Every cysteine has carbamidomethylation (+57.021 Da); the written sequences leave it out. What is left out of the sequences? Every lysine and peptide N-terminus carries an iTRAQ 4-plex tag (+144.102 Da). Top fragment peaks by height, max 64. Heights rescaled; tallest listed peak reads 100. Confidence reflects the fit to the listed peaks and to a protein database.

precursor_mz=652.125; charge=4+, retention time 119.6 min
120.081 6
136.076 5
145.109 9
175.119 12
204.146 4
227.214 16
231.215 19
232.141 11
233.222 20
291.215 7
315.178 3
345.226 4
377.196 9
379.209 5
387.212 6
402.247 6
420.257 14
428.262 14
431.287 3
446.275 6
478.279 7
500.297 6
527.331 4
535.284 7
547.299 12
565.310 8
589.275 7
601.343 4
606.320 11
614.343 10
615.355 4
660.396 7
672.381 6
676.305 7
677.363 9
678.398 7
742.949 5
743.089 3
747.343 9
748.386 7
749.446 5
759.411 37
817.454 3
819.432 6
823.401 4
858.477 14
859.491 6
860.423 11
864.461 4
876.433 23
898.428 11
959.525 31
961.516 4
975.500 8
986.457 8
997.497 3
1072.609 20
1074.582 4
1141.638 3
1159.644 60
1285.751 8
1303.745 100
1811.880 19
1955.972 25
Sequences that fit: unknown
Observed mass: 2604.471 Da
Part of the spectrum fits: AYVSLADGQELDLEAAAAAADKE/4 at m/z 653.08, with b2 379.209, y2 420.257, b3 478.279, y3 535.284, b4 565.310, y4 606.320, y5 677.363, b5 678.398, y7 819.432, b7 864.461

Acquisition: Organism(s): Neisseria gonorrhoeae. The peptides result from digestion with trypsin. The instrument used was Q Exactive.